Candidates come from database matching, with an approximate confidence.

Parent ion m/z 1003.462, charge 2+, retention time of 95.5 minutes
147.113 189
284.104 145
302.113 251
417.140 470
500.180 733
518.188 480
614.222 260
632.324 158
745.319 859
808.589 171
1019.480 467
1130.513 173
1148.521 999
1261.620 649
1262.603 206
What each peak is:
  1148.521 y(9)
  745.319 b(6)
  500.180 b(4)-H2O
  1261.620 y(10)
  518.188 b(4)
  417.140 b(3)
  1019.480 y(8)
  614.222 b(5)-H2O
  302.113 b(2)
  147.113 y(1)
  1130.513 y(9)-H2O
  632.324 y(5)
  284.104 b(2)-H2O
Best hit: (fo)-SWDTNLIEC(cam)NLDQELK
Match confidence: probable
PTMs: formylation on the N-terminus and carbamidomethylation on C9 | Molecular formula: C85H132N22O32S | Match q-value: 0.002 | Neutral mass: 2004.909 Da

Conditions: Species listed for the study: Homo sapiens and Mus musculus. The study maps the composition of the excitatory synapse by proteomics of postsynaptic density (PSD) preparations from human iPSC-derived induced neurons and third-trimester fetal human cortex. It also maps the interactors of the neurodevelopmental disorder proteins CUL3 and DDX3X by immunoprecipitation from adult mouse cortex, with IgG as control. Sample details: strain: hiPSC-derived induced neurons; material: induced neurons; time: 3 weeks; extract: postsynaptic density fraction. The peptides result from digestion with trypsin. The mass spectrometer used was Q Exactive, with HCD as the fragmentation method.